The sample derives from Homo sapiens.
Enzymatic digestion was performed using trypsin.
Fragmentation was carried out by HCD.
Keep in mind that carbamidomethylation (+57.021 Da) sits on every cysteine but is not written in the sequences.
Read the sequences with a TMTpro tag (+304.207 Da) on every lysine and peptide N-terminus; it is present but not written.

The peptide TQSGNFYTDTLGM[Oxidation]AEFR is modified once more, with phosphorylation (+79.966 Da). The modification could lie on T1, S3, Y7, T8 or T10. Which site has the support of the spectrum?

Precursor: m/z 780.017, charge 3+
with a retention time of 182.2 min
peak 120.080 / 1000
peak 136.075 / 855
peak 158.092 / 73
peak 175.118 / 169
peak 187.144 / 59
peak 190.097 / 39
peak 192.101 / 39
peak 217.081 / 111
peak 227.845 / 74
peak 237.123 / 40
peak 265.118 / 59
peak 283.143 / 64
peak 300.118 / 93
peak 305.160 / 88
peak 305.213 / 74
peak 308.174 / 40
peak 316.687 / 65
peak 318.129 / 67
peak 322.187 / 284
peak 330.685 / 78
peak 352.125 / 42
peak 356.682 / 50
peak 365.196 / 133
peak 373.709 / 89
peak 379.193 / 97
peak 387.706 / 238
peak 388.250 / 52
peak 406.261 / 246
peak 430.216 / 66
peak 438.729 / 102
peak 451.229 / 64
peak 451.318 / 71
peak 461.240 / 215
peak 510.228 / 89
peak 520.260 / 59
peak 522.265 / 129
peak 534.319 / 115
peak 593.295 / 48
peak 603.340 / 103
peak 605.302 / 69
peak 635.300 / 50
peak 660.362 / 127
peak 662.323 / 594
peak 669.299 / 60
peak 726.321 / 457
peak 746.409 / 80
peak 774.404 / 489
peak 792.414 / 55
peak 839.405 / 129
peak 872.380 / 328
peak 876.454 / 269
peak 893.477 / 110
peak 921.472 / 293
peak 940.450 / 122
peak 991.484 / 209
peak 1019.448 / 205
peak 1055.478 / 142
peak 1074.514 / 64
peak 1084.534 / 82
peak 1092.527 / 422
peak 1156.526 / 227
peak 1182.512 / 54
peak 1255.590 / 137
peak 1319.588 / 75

Modification at S3 explains b(1) at 406.261 and b(2) at 534.319; modification at T1 does not. The evidence from b(5) at 872.380, b(6) at 1019.448 and y(11) at 1319.588 fits S3 and not Y7. The evidence from b(5) at 872.380, b(6) at 1019.448 and y(10) at 1156.526 fits S3 and not T8. Site = S3; peptide = TQS[Phospho]GNFYTDTLGM[Oxidation]AEFR.

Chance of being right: 0.99
Peak annotations:
120.080  imm(F)
136.075  imm(Y)
158.092  y(1)-NH3
175.118  y(1)
217.081  int. TD
237.123  int. YT-CO
265.118  int. YT
300.118  int. TDT-H2O
305.160  y(2)-NH3
305.213  cleaved tag
318.129  int. TDT
322.187  y(2)
406.261  b(1)
451.229  y(3)
522.265  y(4)
534.319  b(2)
603.340  b(3)-H3PO4
605.302  y(5)-CH4SO
660.362  b(4)-H3PO4
662.323  y(6)-CH4SO
669.299  y(5)
726.321  y(6)
774.404  b(5)-H3PO4
839.405  y(7)
872.380  b(5)
876.454  y(8)-CH4SO
921.472  b(6)-H3PO4
940.450  y(8)
991.484  y(9)-CH4SO
1019.448  b(6)
1055.478  y(9)
1084.534  b(7)-H3PO4
1092.527  y(10)-CH4SO
1156.526  y(10)
1182.512  b(7)
1255.590  y(11)-CH4SO
1319.588  y(11)